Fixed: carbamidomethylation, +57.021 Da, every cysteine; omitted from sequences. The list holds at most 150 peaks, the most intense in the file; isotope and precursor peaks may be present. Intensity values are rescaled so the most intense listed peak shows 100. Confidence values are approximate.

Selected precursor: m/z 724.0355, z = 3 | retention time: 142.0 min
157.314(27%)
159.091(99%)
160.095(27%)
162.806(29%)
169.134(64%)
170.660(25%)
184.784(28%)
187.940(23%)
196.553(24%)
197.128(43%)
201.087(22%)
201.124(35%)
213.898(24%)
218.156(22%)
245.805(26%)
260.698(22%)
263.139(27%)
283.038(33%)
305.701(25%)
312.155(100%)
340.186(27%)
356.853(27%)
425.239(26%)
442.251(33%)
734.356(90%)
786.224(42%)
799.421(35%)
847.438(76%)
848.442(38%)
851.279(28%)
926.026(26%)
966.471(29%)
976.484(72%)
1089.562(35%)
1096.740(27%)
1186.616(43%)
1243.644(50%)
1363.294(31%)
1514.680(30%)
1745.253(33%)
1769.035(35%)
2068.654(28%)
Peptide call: PVDLSQWTGPLELTEVEEK - 99%
Theoretical neutral mass: 2169.0841 Da
Mass error: +0.2 ppm
Intensity explained: 54%
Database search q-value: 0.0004
Source protein: Phosphatidylethanolamine binding protein 1 (pebp1, A0A671XG20)
Location: 2-20
Measured neutral mass: 2169.085 Da
Ions assigned:
- 734.356: y6
- 847.438: y7
- 976.484: y8
- 1089.562: y9
- 1186.616: y10
- 1243.644: y11
- 197.128: b2
- 312.155: b3
- 425.239: b4
- 966.471: b9-H2O
- 169.134: a2
- 201.124: internal-LS
- 340.186: internal-PLE
- 159.091: imm. W
- 160.095: imm. W isotope
- 848.442: y7 isotope

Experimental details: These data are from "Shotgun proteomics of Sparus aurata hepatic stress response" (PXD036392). The sample was taken from Sparus aurata. Experimental condition: material: liver; trial: net handling; time: 45 days. Enzyme used for proteolysis: trypsin. Note that the instrument was Q Exactive.